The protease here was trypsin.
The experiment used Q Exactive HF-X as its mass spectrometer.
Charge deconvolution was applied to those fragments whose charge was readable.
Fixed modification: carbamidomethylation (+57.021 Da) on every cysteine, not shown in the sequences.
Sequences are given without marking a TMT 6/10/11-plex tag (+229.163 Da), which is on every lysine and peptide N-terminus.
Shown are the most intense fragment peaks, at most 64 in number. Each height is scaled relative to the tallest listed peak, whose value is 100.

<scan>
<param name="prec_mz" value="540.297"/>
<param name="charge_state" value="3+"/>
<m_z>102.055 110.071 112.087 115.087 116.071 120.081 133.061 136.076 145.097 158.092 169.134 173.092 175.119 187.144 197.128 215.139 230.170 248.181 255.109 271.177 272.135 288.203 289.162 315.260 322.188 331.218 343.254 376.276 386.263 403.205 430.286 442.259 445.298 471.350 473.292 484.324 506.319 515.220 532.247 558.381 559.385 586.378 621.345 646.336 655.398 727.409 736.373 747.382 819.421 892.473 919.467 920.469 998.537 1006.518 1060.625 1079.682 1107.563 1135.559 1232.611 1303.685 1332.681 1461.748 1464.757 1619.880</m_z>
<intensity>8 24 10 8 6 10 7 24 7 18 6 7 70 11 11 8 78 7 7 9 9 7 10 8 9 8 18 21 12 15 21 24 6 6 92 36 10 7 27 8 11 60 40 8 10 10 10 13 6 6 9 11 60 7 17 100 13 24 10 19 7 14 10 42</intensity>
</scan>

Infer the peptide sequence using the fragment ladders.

Precursor neutral mass is 1617.869 Da (m/z 540.297, charge state 3+).

For the y series, read from the C-terminus and start from water plus a proton (19.018):
y1 175.119: +156.101 = R
y2 288.203: +113.084 = L/I
y4 484.324: +196.121 = perhaps P + V (order unknown)
y6 727.409: +243.085 = perhaps D + Q, or E + N, or G + W (order unknown)
y8 998.537: +271.128 = perhaps D + R (order unknown)
Final y -> MH+: 620.34 = a gap, not read here

The b ladder begins at 1.007 (a proton) and is read from the N-terminus:
b1 343.254: +342.247 = L/I with the terminal +229.16
b2 506.319: +163.065 = Y
b3 621.345: +115.026 = D
b4 736.373: +115.028 = D
b5 892.473: +156.100 = R
b6 1006.518: +114.045 = N
b7 1135.559: +129.041 = E
b8 1232.611: +97.052 = P
Beyond the last b ion, up to the whole peptide (MH+, less water): 368.25 = a gap, not read here

From b 1232.611, y 288.203 and the neutral mass: 99.07 = V

matched_peptide = LYDDRNEPVLR; calculated_mass = 1617.868 Da. These steps cannot tell L from I.

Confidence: confident, 99%
Peaks accounted for: 102.055 = imm(E); 112.087 = imm(R-NH3); 136.076 = imm(Y); 158.092 = y1-NH3; 175.119 = y1; 230.170 = tag ion; 271.177 = y2-NH3; 288.203 = y2; 315.260 = a1; 343.254 = b1; 442.259 = y7²⁺; 484.324 = y4; 506.319 = b2; 515.220 = internal-DRNE; 621.345 = b3; 727.409 = y6; 736.373 = b4; 892.473 = b5; 998.537 = y8; 1006.518 = b6; 1107.563 = a7; 1135.559 = b7; 1232.611 = b8